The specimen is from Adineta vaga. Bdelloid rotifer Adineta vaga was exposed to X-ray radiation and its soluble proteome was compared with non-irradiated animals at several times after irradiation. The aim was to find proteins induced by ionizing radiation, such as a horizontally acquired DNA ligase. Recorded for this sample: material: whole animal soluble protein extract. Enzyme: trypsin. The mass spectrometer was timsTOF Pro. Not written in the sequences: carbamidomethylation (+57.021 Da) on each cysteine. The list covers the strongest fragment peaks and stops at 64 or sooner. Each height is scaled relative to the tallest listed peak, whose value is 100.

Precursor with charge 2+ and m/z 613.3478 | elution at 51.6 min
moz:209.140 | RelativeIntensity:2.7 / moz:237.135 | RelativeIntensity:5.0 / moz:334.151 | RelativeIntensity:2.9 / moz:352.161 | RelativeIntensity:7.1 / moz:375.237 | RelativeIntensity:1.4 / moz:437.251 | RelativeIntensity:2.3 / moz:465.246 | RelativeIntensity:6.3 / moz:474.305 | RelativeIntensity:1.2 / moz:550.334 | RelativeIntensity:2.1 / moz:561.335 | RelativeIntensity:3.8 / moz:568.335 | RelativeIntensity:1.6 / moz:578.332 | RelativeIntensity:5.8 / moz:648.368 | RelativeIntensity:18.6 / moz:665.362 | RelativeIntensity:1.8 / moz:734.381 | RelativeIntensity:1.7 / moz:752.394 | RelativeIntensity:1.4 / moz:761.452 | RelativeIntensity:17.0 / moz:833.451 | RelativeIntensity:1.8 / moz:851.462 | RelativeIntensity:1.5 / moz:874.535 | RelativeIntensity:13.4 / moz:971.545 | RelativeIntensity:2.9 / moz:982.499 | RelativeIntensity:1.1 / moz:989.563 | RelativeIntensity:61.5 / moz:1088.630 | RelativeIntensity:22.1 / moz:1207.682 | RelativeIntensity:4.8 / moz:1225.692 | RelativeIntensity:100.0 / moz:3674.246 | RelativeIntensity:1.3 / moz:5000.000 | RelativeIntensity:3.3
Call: HVDLLSSVISR [confident, 99%]
PTMs: none | Elemental formula: C53H92N16O17 | Monoisotopic mass: 1224.6826 Da | Error: -1.3 ppm | Explained intensity: 96% | Bond coverage: 8 of 10 | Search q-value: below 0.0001 | Order not shown by the fragments: I9-R11
Annotation:
- 375.24: y3
- 474.31: y4
- 561.34: y5
- 648.37: y6
- 761.45: y7
- 874.54: y8
- 989.56: y9
- 1088.63: y10
- 237.14: b2
- 352.16: b3
- 465.25: b4
- 578.33: b5
- 665.36: b6
- 752.39: b7
- 851.46: b8
- 971.55: y9-18
- 334.15: b3-18
- 734.38: b7-18
- 833.45: b8-18
- 209.14: a2
- 437.25: a4
- 550.33: a5
- 1225.69: prec